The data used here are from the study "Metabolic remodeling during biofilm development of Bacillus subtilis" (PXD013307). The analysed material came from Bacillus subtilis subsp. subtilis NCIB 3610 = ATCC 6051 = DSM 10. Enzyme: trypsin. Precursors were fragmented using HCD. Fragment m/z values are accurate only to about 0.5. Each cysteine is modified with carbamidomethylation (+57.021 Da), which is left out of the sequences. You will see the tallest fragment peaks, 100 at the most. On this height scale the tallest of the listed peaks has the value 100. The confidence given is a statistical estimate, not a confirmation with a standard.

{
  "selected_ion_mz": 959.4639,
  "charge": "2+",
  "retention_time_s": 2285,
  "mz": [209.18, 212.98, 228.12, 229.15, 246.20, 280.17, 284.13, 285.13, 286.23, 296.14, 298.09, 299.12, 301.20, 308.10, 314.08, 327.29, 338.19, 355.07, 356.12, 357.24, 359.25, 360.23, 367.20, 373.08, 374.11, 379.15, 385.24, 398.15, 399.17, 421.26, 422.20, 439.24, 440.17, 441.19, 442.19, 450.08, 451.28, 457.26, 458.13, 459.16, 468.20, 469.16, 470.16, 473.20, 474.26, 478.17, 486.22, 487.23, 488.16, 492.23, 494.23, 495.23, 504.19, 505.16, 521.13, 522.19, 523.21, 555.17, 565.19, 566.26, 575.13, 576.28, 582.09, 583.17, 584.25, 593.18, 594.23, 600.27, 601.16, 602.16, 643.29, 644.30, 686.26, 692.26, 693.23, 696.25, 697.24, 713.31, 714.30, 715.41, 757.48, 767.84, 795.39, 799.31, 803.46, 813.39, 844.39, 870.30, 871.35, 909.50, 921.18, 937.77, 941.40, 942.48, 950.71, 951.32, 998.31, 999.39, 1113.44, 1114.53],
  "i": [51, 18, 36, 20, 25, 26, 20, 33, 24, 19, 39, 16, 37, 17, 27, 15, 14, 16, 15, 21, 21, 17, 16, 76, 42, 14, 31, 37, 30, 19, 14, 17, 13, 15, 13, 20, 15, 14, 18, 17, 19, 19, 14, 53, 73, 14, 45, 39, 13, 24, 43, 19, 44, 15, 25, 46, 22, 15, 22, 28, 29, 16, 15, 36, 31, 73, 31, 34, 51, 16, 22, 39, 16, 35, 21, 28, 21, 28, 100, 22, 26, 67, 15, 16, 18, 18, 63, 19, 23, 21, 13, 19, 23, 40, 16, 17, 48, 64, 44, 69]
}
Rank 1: TPDAHAVIDQACSLTYR
Confidence: 0.99
Competing matches: -
Modified residues: only the fixed ones
Error: +4.3 ppm
Bond coverage: 11 of 16
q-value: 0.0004
Residues whose order the peaks leave open: T1-D3, C12-L14, Y16-R17
Identified fragments: 296.14 (b3-18) | 314.08 (b3) | 338.19 (y2) | 367.20 (b4-18) | 385.24 (b4) | 439.24 (y3) | 504.19 (b5-18) | 505.16 (b5-18 M+1) | 522.19 (b5) | 523.21 (b5 M+1) | 565.19 (a6) | 575.13 (b6-18) | 593.18 (b6) | 594.23 (b6 M+1) | 692.26 (b7) | 799.31 (y6) | 870.30 (y7) | 950.71 (prec-18^2) | 998.31 (y8) | 1113.44 (y9)